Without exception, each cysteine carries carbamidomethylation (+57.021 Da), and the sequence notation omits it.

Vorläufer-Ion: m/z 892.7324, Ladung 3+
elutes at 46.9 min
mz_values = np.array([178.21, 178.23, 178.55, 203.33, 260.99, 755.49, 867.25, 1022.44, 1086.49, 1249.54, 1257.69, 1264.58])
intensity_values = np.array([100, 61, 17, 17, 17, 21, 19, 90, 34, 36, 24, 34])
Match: AIAHYEQSADYYK(+114.04)GEESNSSANK (confidence 60%) / none of these (confidence 40%)
What each peak is: 1022.44 -> y10, 1086.49 -> b10, 1249.54 -> b11, 1264.58 -> y11

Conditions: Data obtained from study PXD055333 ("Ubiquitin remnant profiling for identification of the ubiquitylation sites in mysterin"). The sample originates from Homo sapiens. Sample details: strain: HEK293T; material: cells; genotype: mysterin RING finger mutant (H4014N) overexpression; extract: K-ε-GG ubiquitin remnant peptide enrichment. Digestion enzyme: trypsin. Mass spectrometer Orbitrap Fusion Lumos, fragmentation HCD.